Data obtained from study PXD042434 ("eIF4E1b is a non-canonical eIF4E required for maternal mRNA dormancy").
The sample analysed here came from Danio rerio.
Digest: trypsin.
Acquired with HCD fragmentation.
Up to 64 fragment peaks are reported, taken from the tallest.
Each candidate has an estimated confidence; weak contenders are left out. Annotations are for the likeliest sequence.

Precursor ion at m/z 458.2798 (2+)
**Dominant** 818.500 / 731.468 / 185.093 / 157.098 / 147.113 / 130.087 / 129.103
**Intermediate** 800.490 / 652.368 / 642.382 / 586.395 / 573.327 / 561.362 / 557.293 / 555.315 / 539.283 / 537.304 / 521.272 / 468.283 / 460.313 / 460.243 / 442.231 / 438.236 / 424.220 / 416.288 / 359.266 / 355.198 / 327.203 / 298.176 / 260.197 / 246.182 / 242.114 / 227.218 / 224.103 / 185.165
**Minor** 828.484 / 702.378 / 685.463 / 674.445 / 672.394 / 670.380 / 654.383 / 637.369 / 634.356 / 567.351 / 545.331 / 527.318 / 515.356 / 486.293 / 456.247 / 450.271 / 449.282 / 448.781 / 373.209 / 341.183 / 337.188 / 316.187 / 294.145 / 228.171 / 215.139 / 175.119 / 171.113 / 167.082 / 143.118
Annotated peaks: [(818.50, "y8"), (157.10, "a2"), (147.11, "y1"), (731.47, "y7"), (185.09, "b2"), (130.09, "y1-NH3"), (129.10, "y1-H2O"), (246.18, "y2"), (561.36, "y5"), (355.20, "b4"), (539.28, "b6-H2O"), (327.20, "a4"), (242.11, "b3"), (359.27, "y3"), (460.31, "y4"), (557.29, "b6"), (652.37, "b7-H2O"), (224.10, "b3-H2O"), (800.49, "y8-H2O"), (298.18, "int LTT-H2O"), (642.38, "a7"), (438.24, "b5-H2O"), (456.25, "b5"), (674.45, "y6"), (670.38, "b7"), (215.14, "int LT"), (316.19, "int LTT"), (373.21, "int GLTT"), (337.19, "b4-H2O"), (171.11, "int GL"), (167.08, "b2-H2O"), (228.17, "y2-H2O"), (143.12, "int GL-CO")]
Candidate peptides:
* PSGLTTLVK (very strong)
Chemical formula: C41H74N10O13
Precursor error: +1.5 ppm
Backbone bonds with an ion: 8 of 8
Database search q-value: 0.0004
Protein: Caprin-2 (caprin2, Q5RJ80)
Protein positions: 280-288
Organism: Danio rerio
Neutral mass: 914.545 Da